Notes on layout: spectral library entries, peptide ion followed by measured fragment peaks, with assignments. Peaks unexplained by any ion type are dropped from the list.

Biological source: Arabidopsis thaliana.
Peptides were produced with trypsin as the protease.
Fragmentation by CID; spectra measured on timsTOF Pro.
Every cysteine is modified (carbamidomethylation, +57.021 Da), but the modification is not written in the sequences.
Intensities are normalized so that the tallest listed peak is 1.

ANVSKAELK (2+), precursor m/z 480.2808
260.204[0.08] = y2 | 354.182[0.02] = b4-H2O | 355.164[0.03] = b4-NH3 | 371.234[0.05] = y3-H2O
372.192[0.02] = b4 | 386.244[0.03] = internal VSKA | 389.244[0.07] = y3 | 416.223[0.21] = internal SKAE
442.274[0.07] = y4-H2O | 460.284[0.31] = y4 | 553.312[0.04] = b6-H2O | 570.372[0.03] = y5-H2O
571.329[0.11] = b6 | 588.380[0.22] = y5 | 657.406[0.04] = y6-H2O | 675.414[1.00] = y6
683.351[0.14] = b7-NH3 | 700.373[0.18] = b7 | 756.467[0.06] = y7-H2O | 774.484[0.52] = y7
813.456[0.03] = b8 | 871.498[0.06] = y8-NH3 | 888.529[0.19] = y8 | 959.565[0.29] = precursor
Confidence: confident, 99%

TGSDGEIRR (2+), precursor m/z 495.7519
416.718[0.06] = y7++ | 427.287[0.02] = y3-NH3 | 444.310[0.02] = y3 | 445.234[0.02] = y8++
630.378[0.17] = y5 | 728.380[0.05] = y6-NH3 | 745.404[0.04] = y6 | 815.406[0.04] = y7-NH3
872.435[0.05] = y8-NH3 | 990.508[1.00] = precursor
Confidence: confident, 99%

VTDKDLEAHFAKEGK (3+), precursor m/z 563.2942
333.178[0.05] = y3 | 460.211[0.06] = internal TDKD | 500.262[0.03] = y9-NH3++ | 532.310[0.12] = y5
556.300[0.20] = y10-H2O++ | 557.285[0.08] = precursor-H2O+++ | 559.284[0.04] = b5 | 622.828[0.14] = y11++
686.876[0.09] = y12++ | 771.389[0.06] = b14++ | 786.409[0.10] = y14-NH3++ | 798.430[0.05] = y7-H2O
816.449[0.15] = y7 | 872.457[0.03] = b8 | 887.491[0.25] = y8 | 1009.513[0.10] = b9
1372.741[0.24] = y12 | 1469.758[0.10] = y13-H2O | 1487.770[0.21] = y13 | 1588.815[0.86] = y14
1687.891[1.00] = precursor
Confidence: confident, 99%